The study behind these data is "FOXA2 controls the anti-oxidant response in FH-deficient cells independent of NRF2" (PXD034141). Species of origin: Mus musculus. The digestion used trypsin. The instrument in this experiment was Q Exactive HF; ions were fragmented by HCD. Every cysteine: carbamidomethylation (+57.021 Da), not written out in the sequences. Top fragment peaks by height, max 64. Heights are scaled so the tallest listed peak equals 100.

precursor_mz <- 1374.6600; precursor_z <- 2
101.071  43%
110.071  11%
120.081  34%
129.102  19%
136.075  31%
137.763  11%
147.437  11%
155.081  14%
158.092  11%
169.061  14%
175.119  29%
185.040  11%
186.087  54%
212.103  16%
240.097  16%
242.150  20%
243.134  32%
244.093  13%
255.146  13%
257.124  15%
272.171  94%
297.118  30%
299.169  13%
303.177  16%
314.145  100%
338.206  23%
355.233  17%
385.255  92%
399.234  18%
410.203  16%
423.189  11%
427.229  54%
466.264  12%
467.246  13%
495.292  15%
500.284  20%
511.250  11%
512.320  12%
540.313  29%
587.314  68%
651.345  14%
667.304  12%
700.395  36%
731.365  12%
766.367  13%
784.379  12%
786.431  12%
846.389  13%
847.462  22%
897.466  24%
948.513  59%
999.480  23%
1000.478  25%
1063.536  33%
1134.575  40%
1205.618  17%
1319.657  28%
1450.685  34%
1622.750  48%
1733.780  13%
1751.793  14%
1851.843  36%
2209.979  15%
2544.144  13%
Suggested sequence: GQQLLEEVTQGDMNAADTFLSDLPR (confidence 99%)
Elemental formula: C116H186N32O43S
Monoisotopic mass: 2747.3072 Da
Mass error: -0.6 ppm
Protein: pre-rRNA 2'-O-ribose RNA methyltransferase FTSJ3 (Ftsj3, Q9DBE9)
Residues: 426-450
Organism: Mus musculus
Assignments:
101.071: imm. Q
120.081: imm. F
158.092: a2
169.061: b2-17
175.119: y1
186.087: b2
242.150: internal QL
243.134: internal LE
255.146: y2-17
257.124: internal QQ
272.171: y2
297.118: b3-17
314.145: b3
355.233: internal QLL
385.255: y3
399.234: a4
410.203: b4-17
427.229: b4
500.284: y4
512.320: a5
540.313: b5
587.314: y5
651.345: b6-18
700.395: y6
847.462: y7
897.466: b8
948.513: y8
1063.536: y9
1134.575: y10
1205.618: y11
1319.657: y12
1450.685: y13
1622.750: y15
1733.780: y16-17
1851.843: y17